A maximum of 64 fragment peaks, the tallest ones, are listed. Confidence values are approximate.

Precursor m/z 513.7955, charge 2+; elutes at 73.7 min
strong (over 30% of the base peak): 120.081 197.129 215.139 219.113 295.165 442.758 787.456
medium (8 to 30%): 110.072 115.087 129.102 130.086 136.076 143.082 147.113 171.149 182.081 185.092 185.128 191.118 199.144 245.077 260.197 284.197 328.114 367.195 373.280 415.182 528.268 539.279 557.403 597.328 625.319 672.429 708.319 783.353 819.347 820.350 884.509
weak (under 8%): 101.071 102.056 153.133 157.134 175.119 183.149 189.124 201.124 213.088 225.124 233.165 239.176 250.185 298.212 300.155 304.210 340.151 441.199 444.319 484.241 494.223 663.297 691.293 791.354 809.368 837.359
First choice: AAPDDLALLK (prob. 99%)
Molecular formula: C46H79N11O15 | Calculated monoisotopic mass: 1025.5757 Da | Explained intensity: 34% | Bonds covered: 8 of 9 | From protein: Protein LYRIC (MTDH, Q86UE4) | Location: 98-107 | Order taken from the database: none
Matched peaks: a2 115.087, y1-H2O 129.102, y1-NH3 130.086, b2 143.082, y1 147.113, y2 260.197, int. LAL 298.212, int. DLA 300.155, int. PDD 328.114, y3 373.280, int. DDLA 415.182, int. PDDL 441.199, y8++ 442.758, y4 444.319, y5 557.403, int. PDDLAL 625.319, y6 672.429, y7 787.456, y8 884.509

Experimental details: Sample species: Homo sapiens. The protease used was trypsin. For these measurements the instrument was Q Exactive HF and fragmentation was done by HCD.